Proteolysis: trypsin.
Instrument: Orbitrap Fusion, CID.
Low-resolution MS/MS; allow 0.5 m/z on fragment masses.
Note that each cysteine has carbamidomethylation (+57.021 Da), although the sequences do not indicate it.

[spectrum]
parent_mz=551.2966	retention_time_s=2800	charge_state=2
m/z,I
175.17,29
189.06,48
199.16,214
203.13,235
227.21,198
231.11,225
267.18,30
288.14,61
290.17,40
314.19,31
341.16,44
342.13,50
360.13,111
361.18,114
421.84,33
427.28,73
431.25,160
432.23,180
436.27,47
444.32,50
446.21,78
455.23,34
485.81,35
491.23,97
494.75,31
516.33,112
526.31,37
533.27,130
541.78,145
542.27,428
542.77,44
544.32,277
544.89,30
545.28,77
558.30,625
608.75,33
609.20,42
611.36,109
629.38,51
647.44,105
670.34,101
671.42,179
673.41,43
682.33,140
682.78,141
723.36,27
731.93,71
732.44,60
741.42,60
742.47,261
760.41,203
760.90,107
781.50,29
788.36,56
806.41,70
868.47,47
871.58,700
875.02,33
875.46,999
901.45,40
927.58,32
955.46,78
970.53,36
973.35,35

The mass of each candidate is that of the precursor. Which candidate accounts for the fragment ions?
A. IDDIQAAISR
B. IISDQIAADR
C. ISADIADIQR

IISDQIAADR, candidate B. Matched b and y ions per candidate: 4 for A, 14 for B and 4 for C.

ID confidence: confident, 99%
Matched peaks:
175.17  y(1)
199.16  a(2)
227.21  b(2)
290.17  y(2)
314.19  b(3)
361.18  y(3)
432.23  y(4)
494.75  y(9)^2
542.27  precursor-H2O^2
670.34  b(6)
673.41  y(6)
723.36  b(7)-H2O
741.42  b(7)
788.36  y(7)
875.46  y(8)
927.58  b(9)
970.53  y(9)-H2O